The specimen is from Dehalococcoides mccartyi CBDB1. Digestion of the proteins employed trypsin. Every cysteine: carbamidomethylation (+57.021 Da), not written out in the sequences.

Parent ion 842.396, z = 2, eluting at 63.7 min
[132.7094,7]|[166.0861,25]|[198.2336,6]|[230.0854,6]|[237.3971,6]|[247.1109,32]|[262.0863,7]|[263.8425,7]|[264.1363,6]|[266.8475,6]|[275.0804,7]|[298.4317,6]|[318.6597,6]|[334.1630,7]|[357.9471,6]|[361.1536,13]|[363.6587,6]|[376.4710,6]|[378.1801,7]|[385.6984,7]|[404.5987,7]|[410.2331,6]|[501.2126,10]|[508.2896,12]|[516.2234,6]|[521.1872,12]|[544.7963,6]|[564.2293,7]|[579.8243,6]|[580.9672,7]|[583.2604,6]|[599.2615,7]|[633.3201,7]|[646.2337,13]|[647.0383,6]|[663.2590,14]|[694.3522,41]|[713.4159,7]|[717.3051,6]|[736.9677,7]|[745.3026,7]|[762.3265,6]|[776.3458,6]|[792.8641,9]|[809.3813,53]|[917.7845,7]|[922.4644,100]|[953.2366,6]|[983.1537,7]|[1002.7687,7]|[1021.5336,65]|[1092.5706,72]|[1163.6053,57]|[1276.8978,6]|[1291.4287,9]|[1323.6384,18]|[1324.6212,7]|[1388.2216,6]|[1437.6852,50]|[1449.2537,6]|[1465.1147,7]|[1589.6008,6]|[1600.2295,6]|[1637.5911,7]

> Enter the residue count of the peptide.
Residue count: 15.

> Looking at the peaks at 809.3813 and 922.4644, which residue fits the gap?
The observed gap, 113.0831, agrees with the residue mass of leucine or isoleucine (L/I), 113.0841.

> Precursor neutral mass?
The value is 1682.777 Da, the product of (m/z − 1.00728) and 2.

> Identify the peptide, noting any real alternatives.
VM(ox)NCAAVLDGEYGLR
Probability correct: 0.99

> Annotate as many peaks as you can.
247.11: b2 | 262.09: int(M(ox)N) | 275.08: int(NC) | 361.15: b3 | 508.29: y4 | 521.19: b4 | 599.26: b6-CH4SO | 646.23: b6-NH3 | 663.26: b6 | 694.35: y6 | 745.30: b7-NH3 | 762.33: b7 | 792.86: y14(2+) | 809.38: y7 | 922.46: y8 | 1021.53: y9 | 1092.57: y10 | 1163.61: y11 | 1323.64: y12 | 1437.69: y13

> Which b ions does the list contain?
b2, b3, b4, b6 and b7.

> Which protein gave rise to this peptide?
Malate dehydrogenase (mdh, Q3ZZJ7), residues 246 to 260.

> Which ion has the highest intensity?
m/z 922.4644 is labelled y8, which refers to the last 8 residues (LDGEYGLR), charge 1+.